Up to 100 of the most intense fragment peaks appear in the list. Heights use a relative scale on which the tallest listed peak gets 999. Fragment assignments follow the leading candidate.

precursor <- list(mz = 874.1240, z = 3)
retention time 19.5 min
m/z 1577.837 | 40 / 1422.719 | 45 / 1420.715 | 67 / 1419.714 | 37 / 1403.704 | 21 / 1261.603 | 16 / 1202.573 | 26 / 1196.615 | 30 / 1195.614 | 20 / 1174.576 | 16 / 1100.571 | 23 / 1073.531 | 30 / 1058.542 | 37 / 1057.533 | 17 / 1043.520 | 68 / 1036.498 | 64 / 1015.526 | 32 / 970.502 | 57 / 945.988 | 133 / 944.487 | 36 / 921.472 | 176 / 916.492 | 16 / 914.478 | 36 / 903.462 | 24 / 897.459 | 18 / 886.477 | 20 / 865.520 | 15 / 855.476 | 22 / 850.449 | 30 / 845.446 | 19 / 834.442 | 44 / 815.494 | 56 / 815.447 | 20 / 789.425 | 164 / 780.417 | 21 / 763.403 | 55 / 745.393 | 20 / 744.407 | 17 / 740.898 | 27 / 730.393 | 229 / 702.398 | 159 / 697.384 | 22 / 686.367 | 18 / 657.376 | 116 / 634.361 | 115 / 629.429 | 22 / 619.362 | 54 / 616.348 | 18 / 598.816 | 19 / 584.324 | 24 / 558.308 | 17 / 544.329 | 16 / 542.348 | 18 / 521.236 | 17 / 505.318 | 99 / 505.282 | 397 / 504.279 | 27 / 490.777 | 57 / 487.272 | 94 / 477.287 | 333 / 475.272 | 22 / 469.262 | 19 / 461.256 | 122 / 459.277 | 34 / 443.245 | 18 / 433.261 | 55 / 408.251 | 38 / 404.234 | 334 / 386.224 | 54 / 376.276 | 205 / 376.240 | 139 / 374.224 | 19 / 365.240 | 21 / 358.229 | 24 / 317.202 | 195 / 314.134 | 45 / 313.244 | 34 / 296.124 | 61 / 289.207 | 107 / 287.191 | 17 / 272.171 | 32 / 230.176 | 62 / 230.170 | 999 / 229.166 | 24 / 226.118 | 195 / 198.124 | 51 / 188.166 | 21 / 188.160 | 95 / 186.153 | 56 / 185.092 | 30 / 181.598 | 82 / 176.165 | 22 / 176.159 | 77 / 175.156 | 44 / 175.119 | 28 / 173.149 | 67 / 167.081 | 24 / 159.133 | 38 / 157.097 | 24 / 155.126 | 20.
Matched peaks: y1 +K[+229.1629] (376.28), y2 +E (505.32), y3 +E (634.36), y4 +E (763.40), y5 +A (834.44), y6 +S (921.47), y7 +D (1036.50), y8²⁺ +K[+229.1629] (697.38), y9²⁺ +S (740.90), y10 +P (1577.84), y10²⁺ (789.43), y12²⁺ +SE (897.46), y13²⁺ +P (945.99), b1 +[+229.1629]-S (317.20), b2 +S (404.23), b3 +T (505.28), b5 +PQ (730.39), b7 +PS (914.48), b8 +E (1043.52), b12²⁺ (850.45), y3-H2O (616.35), y4-H2O (745.39), y6-H2O (903.46), y10-H2O²⁺ (780.42), b2-H2O (386.22), b3-H2O (487.27), b4-H2O (584.32), a1 (289.21), a2 (376.24), a3 (477.29), a5 (702.40), a7 (886.48), a8 (1015.53), int PS-CO (157.10), int PS-H2O (167.08), int PS (185.09), int PQ-CO (198.12), int PQ (226.12), int PSE-H2O (296.12), int PSE (314.13), int PSK[+229.1629] (542.35), int PSK[+229.1629]D (657.38), int PSK[+229.1629]DS (744.41), int PSK[+229.1629]DSA (815.45), int PSEPSK[+229.1629] (855.48), tag ion (230.17)
Leading candidate: [+229.1629]-SSTPQPSEPSK[+229.1629]DSAEEEK[+229.1629]
Confidence in the match: confident, 99%
Lower-ranked matches: -
Chemical formula: C102[13C]12H185N24[15N]3O42 | Mass error: +0.7 ppm

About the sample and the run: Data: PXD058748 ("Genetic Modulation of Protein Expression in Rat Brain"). This one is from Rattus norvegicus. Conditions of this sample: material: whole brain. Protease for the digest: trypsin. Spectra were acquired by HCD fragmentation; the instrument was Orbitrap Fusion.